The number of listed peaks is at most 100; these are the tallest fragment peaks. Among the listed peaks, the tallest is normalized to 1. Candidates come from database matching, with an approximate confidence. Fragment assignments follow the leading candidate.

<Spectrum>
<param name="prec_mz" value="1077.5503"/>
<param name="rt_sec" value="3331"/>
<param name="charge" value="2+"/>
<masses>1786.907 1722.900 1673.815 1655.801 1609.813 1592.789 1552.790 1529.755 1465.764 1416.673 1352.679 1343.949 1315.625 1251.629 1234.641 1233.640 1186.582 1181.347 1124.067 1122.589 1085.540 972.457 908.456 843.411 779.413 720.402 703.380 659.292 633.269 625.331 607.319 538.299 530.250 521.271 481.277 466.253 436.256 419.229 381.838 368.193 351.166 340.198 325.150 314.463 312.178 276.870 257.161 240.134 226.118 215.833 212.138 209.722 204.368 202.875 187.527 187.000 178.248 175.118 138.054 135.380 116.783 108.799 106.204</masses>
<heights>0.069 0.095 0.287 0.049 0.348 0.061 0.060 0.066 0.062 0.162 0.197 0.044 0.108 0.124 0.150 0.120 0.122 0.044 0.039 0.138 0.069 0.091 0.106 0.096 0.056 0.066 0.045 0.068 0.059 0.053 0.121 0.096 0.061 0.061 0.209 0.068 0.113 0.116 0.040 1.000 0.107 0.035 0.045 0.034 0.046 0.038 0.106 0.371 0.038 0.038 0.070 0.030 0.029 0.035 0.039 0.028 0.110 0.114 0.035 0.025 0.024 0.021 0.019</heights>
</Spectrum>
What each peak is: 175.12 -> y1+, 212.14 -> a2+, 240.13 -> b2+, 312.18 -> y2+, 340.20 -> a3+, 351.17 -> b3-NH3+, 368.19 -> b3+, 466.25 -> y4-CH4SO+, 481.28 -> b4+, 521.27 -> b5-NH3+, 530.25 -> y4+, 538.30 -> b5+, 607.32 -> b6-H2O+, 625.33 -> b6+, 659.29 -> y5+, 720.40 -> b7-H2O+, 779.41 -> y7-CH4SO+, 843.41 -> y7+, 908.46 -> y8-CH4SO+, 972.46 -> y8+, 1085.54 -> y9+, 1122.59 -> y10-CH4SO+, 1186.58 -> y10+, 1251.63 -> y11-CH4SO+, 1315.63 -> y11+, 1352.68 -> y12-CH4SO+, 1416.67 -> y12+, 1465.76 -> y13-CH4SO+, 1529.76 -> y13+, 1552.79 -> y14-CH4SO+, 1609.81 -> y15-CH4SO+, 1655.80 -> y15-H2O+, 1673.82 -> y15+, 1722.90 -> y16-CH4SO+, 1786.91 -> y16+
Best hit: (+26.02)-VNQIGSLTETLEAIEM(+15.99)AHR (fairly high)
PTMs: an acetaldehyde adduct on the N-terminus and oxidation on M16
Error: +3.4 ppm
Intensity explained: 76%
Bond coverage: 15 of 18
Order not fixed by the main ion series: V1-N2, A13-I14, M16-A17

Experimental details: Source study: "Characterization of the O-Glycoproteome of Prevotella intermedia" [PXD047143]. Material from Prevotella intermedia ATCC 25611 = DSM 20706 was analysed. Recorded for this sample: strain: ATCC 25611. Digestion of the proteins employed trypsin. Which instrument? Orbitrap Fusion Lumos.